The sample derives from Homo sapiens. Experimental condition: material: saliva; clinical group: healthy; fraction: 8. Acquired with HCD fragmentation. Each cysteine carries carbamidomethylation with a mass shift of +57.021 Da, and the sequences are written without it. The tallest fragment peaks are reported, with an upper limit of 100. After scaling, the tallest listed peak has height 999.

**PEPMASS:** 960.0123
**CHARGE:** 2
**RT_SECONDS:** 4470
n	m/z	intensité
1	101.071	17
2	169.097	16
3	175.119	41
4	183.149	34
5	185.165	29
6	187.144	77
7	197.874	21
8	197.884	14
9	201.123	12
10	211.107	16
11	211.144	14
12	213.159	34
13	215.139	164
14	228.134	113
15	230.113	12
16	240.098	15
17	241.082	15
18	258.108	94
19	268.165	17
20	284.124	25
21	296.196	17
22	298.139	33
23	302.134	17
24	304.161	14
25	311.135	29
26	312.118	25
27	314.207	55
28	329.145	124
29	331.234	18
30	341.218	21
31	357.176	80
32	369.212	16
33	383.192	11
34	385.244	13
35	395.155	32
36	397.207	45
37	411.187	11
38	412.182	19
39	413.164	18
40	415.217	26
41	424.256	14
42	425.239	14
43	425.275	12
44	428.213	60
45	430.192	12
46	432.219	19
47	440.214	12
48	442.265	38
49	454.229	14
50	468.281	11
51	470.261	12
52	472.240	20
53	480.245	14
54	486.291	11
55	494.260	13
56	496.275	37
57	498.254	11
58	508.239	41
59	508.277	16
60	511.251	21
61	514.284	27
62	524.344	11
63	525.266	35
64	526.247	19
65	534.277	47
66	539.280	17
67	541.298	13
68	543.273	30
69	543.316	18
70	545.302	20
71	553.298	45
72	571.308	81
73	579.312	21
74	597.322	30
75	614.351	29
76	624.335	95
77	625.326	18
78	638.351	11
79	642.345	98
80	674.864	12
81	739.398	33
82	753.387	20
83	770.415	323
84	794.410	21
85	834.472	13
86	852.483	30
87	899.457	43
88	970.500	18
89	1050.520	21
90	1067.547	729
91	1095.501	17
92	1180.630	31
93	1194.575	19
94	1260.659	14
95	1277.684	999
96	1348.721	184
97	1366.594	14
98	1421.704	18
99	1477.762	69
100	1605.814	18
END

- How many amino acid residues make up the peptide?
  18 amino acid residues.

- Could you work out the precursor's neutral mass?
  Applying (m/z − 1.00728) × 2 yields 1918.010 Da.

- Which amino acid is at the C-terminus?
  It is arginine (R).

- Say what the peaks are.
  101.071  immonium Q
169.097  internal AP
175.119  y1
183.149  internal PI-28
185.165  internal LV-28
187.144  a2
211.144  internal PI
213.159  internal LV
215.139  b2
228.134  internal VQ
230.113  internal QE-28
240.098  internal QE-18
258.108  internal QE
284.124  internal EPG
296.196  b3-18
298.139  internal EAP
304.161  y2
311.135  internal QEA-18
314.207  b3
329.145  internal QEA
341.218  internal LVQ
357.176  internal VQE
424.256  b4-18
425.239  b4-17
428.213  internal VQEA
432.219  y3
442.265  b4
470.261  internal LVQE
508.277  internal PIPAE
534.277  y10^2
543.316  a5
545.302  y4
553.298  b5-18
571.308  b5
614.351  a6
624.335  b6-18
642.345  b6
674.864  y13^2
739.398  b7
753.387  y7-17
770.415  y7
794.410  y15-18^2
834.472  b8-18
852.483  b8
899.457  y8
970.500  y9
1050.520  y10-17
1067.547  y10
1180.630  y11
1260.659  y12-17
1277.684  y12
1348.721  y13
1477.762  y14
1605.814  y15

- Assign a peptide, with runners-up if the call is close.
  {"TLVQEAPIPAEPGALQER": "confident, 99%"}

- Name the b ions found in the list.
  b2, b3, b4, b5, b6, b7 and b8.

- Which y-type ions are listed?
  y1, y2, y3, y4, y7, y8, y9, y10, y11, y12, y13, y14 and y15.

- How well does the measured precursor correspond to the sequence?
  The theoretical m/z is 960.0153, which gives an error of -3.1 ppm.

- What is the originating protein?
  Envoplakin (EVPL, Q92817), residues 654 to 671.